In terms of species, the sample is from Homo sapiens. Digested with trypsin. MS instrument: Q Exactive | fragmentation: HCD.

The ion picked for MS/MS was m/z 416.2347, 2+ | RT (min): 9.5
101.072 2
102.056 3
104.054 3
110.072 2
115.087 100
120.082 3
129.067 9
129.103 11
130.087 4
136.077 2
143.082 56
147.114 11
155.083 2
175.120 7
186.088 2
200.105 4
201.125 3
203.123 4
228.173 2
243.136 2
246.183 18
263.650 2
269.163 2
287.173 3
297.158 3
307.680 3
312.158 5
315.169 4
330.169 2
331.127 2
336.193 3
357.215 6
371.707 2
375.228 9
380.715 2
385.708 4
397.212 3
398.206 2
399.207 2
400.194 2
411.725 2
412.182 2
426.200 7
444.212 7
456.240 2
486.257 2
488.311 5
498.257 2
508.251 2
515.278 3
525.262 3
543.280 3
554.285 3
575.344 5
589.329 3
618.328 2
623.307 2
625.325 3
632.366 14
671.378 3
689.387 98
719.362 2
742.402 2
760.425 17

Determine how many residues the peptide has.
Its length is 8 residues.

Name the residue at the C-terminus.
The residue is arginine (R).

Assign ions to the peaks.
ion	m/z
y1	175.120
y5	632.366
y6	689.387
y7	760.425
y7^2+	380.715
b2	143.082
b3	200.105
b4	297.158
a2	115.087
a4	269.163
internal AG-CO	101.072
internal AG	129.067
internal GP	155.083
Imm-F	120.082

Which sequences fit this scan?
AAGPGRFR, fairly high, 85%; else none of these, very low, 15%